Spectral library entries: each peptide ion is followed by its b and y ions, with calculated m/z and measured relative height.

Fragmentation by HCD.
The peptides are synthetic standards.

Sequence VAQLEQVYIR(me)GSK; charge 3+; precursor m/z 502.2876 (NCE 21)
171.113,"22" <b2>
299.171,"9" <b3>
369.219,"2" <y6^2+>
412.255,"2" <b4>
482.782,"4" <y8^2+>
547.304,"20" <y9^2+>
603.846,"41" <y10^2+>
667.875,"100" <y11^2+>
703.394,"59" <y12^2+>
737.430,"1" <y6>

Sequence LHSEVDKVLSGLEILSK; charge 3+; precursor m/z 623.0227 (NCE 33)
147.113,"13" <y1>
234.145,"29" <y2>
251.150,"100" <b2>
338.182,"8" <b3>
347.229,"23" <y3>
405.211,"3" <b7^2+>
454.745,"16" <b8^2+>
460.313,"14" <y4>
467.225,"8" <b4>
511.287,"5" <b9^2+>
566.293,"16" <b5>
583.314,"3" <b11^2+>
589.356,"11" <y5>
593.874,"6" <y11^2+>
639.856,"4" <b12^2+>
651.387,"3" <y12^2+>
681.320,"23" <b6>
700.922,"4" <y13^2+>
702.440,"6" <y6>
704.378,"10" <b13^2+>
759.461,"32" <y7>
760.920,"3" <b14^2+>
765.443,"2" <y14^2+>
808.959,"37" <y15^2+>
846.493,"76" <y8>
877.488,"2" <y16^2+>
908.484,"7" <b8>
959.577,"52" <y9>
1021.568,"2" <b9>
1058.646,"15" <y10>
1186.741,"2" <y11>
1301.767,"2" <y12>

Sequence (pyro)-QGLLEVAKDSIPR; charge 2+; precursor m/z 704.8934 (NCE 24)
175.119,"12" <y1>
272.172,"63" <y2>
385.256,"8" <y3>
395.229,"45" <b4>
443.261,"25" <y8^2+>
472.288,"88" <y4>
507.783,"32" <y9^2+>
524.271,"88" <b5>
564.325,"24" <y10^2+>
587.315,"43" <y5>
620.867,"8" <y11^2+>
623.340,"44" <b6>
694.377,"20" <b7>
715.410,"52" <y6>
786.447,"100" <y7>
885.515,"63" <y8>
937.499,"65" <b9>
1014.558,"24" <y9>
1137.615,"17" <b11>

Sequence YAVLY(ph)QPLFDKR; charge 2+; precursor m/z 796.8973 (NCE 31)
175.119,"14" <y1>
235.108,"75" <b2>
303.214,"61" <y2>
334.176,"47" <b3>
388.227,"1" <y6^2+>
418.241,"12" <y3>
447.260,"6" <b4>
565.309,"17" <y4>
573.771,"11" <y8^2+>
630.313,"37" <y9^2+>
678.393,"5" <y5>
679.847,"30" <y10^2+>
690.290,"7" <b5>
715.366,"9" <y11^2+>
775.446,"100" <y6>
818.348,"5" <b6>
903.505,"35" <y7>
1146.534,"54" <y8>
1259.618,"38" <y9>
1358.687,"9" <y10>
1429.724,"1" <y11>

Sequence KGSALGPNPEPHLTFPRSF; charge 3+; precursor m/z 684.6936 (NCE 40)
166.086,"38" <y1>
186.124,"14" <b2>
253.118,"5" <y2>
273.156,"3" <b3>
344.193,"14" <b4>
409.219,"8" <y3>
457.277,"22" <b5>
502.769,"19" <y8^2+>
506.272,"43" <y4>
514.298,"35" <b6>
551.296,"30" <y9^2+>
653.341,"32" <y5>
664.343,"11" <y11^2+>
725.394,"89" <b8>
754.388,"100" <y6>
867.472,"89" <y7>
951.489,"24" <b10>
1004.531,"24" <y8>
1101.584,"86" <y9>
1327.679,"16" <y11>

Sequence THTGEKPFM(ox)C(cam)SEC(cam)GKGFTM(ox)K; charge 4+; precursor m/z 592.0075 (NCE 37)
147.113,"14" <y1>
239.114,"100" <b2>
294.148,"7" <y2>
340.162,"9" <b3>
364.194,"1" <y6^2+>
376.190,"2" <b7^2+>
392.705,"2" <y7^2+>
395.196,"8" <y3>
397.183,"2" <b4>
449.725,"2" <b8^2+>
472.720,"6" <y8^2+>
523.242,"1" <b9^2+>
526.226,"5" <b5>
542.264,"4" <y4>
571.236,"4" <y14^3+>
580.757,"2" <y10^2+>
599.286,"17" <y5>
603.258,"1" <b10^2+>
654.321,"2" <b6>
660.773,"5" <y11^2+>
675.956,"3" <y17^3+>
709.639,"4" <y18^3+>
711.295,"2" <b12^2+>
727.381,"2" <y6>
734.290,"5" <y12^2+>
784.402,"6" <y7>
791.310,"1" <b13^2+>
807.825,"2" <y13^2+>
856.351,"6" <y14^2+>
944.433,"5" <y8>
1073.475,"2" <y9>
1160.507,"2" <y10>

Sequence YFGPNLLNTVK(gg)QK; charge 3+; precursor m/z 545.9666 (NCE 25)
147.113,"6" <y1>
275.171,"7" <y2>
308.692,"3" <y4^2+>
311.139,"26" <b2>
359.216,"5" <y5^2+>
368.160,"4" <b3>
416.238,"7" <y6^2+>
472.780,"5" <y7^2+>
517.309,"41" <y3>
579.256,"17" <b5>
616.378,"23" <y4>
634.870,"17" <y10^2+>
663.380,"100" <y11^2+>
681.364,"2" <b11^2+>
692.340,"47" <b6>
717.425,"28" <y5>
736.915,"27" <y12^2+>
805.424,"11" <b7>
831.468,"78" <y6>
919.467,"4" <b8>
944.552,"19" <y7>
1020.515,"4" <b9>
1057.636,"3" <y8>

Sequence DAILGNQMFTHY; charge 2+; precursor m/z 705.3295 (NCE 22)
182.081,"2" <y1>
187.071,"14" <b2>
300.155,"100" <b3>
319.140,"5" <y2>
413.239,"34" <b4>
420.188,"8" <y3>
470.261,"8" <b5>
555.755,"38" <y9^2+>
567.256,"17" <y4>
584.304,"3" <b6>
612.298,"32" <y10^2+>
614.793,"4" <b11^2+>
647.816,"1" <y11^2+>
698.297,"12" <y5>
712.362,"6" <b7>
826.355,"9" <y6>
843.403,"6" <b8>
940.398,"14" <y7>
990.471,"1" <b9>
997.420,"80" <y8>
1110.504,"48" <y9>
1223.588,"2" <y10>

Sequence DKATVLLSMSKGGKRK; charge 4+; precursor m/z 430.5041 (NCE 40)
147.113,"65" <y1>
244.129,"11" <b2>
258.145,"28" <b5^2+>
315.166,"16" <b3>
337.227,"13" <y6^2+>
371.229,"7" <b7^2+>
380.743,"36" <y7^2+>
416.214,"16" <b4>
446.263,"30" <y8^2+>
488.330,"9" <y4>
489.779,"73" <y9^2+>
515.282,"42" <b5>
545.352,"100" <y5>
546.321,"40" <y10^2+>
628.366,"17" <b6>
673.447,"19" <y6>
760.479,"56" <y7>
891.519,"9" <y8>
978.551,"12" <y9>

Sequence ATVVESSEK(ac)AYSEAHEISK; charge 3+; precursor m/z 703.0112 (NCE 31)
147.113,"29" <y1>
173.092,"52" <b2>
234.145,"39" <y2>
272.160,"34" <b3>
347.229,"15" <y3>
371.229,"14" <b4>
476.271,"11" <y4>
613.330,"16" <y5>
652.828,"36" <y11^2+>
684.367,"40" <y6>
760.865,"41" <y13^2+>
804.381,"86" <y14^2+>
813.410,"15" <y7>
868.902,"86" <y15^2+>
900.442,"96" <y8>
918.437,"81" <y16^2+>
967.971,"32" <y17^2+>
1063.505,"100" <y9>
1134.543,"94" <y10>
1304.648,"32" <y11>

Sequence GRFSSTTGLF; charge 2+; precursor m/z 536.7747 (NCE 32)
166.086,"47" <y1>
214.130,"1" <b2>
279.170,"7" <y2>
448.230,"1" <b4>
535.262,"2" <b5>
636.310,"5" <b6>
737.358,"8" <b7>
794.379,"100" <b8>
907.463,"35" <b9>

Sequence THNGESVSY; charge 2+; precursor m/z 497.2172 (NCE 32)
182.081,"100" <y1>
239.114,"34" <b2>
269.113,"84" <y2>
270.114,"9" <b5^2+>
313.630,"2" <b6^2+>
353.157,"11" <b3>
406.680,"4" <b8^2+>
410.178,"7" <b4>
539.221,"25" <b5>
626.253,"34" <b6>
725.321,"20" <b7>
812.353,"10" <b8>

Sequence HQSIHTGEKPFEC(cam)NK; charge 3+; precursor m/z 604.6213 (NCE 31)
147.113,"14" <y1>
261.156,"4" <y2>
266.125,"15" <b2>
302.154,"8" <b5^2+>
352.677,"7" <b6^2+>
381.188,"4" <b7^2+>
397.679,"7" <y6^2+>
421.186,"8" <y3>
445.709,"12" <b8^2+>
466.241,"7" <b4>
509.757,"21" <b9^2+>
550.229,"9" <y4>
554.758,"4" <y9^2+>
603.300,"9" <b5>
605.282,"100" <y10^2+>
631.817,"2" <b11^2+>
673.812,"10" <y11^2+>
696.339,"6" <b12^2+>
697.297,"6" <y5>
704.347,"5" <b6>
730.354,"3" <y12^2+>
773.870,"23" <y13^2+>
776.354,"7" <b13^2+>
794.350,"48" <y6>
833.376,"6" <b14^2+>
837.899,"17" <y14^2+>
890.411,"8" <b8>
922.445,"6" <y7>
1018.506,"4" <b9>
1051.488,"3" <y8>
1108.509,"8" <y9>
1209.557,"5" <y10>

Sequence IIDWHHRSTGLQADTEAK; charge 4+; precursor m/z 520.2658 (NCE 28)
147.113,"10" <y1>
218.150,"36" <y2>
224.624,"1" <y4^2+>
227.175,"12" <b2>
282.137,"2" <y5^2+>
317.656,"1" <y6^2+>
342.202,"5" <b3>
347.193,"7" <y3>
381.685,"1" <y7^2+>
401.872,"1" <b10^3+>
439.567,"1" <b11^3+>
448.240,"40" <y4>
482.253,"8" <b12^3+>
517.594,"9" <y14^3+>
523.270,"1" <b8^2+>
563.267,"56" <y5>
573.794,"3" <b9^2+>
579.620,"12" <y15^3+>
602.305,"66" <b10^2+>
617.963,"50" <y16^3+>
634.304,"92" <y6>
638.828,"1" <y12^2+>
644.650,"3" <b17^3+>
655.657,"43" <y17^3+>
658.847,"100" <b11^2+>
665.341,"4" <b5>
707.358,"11" <y13^2+>
722.876,"48" <b12^2+>
758.394,"3" <b13^2+>
762.363,"9" <y7>
775.887,"3" <y14^2+>
802.399,"1" <b6>
815.908,"5" <b14^2+>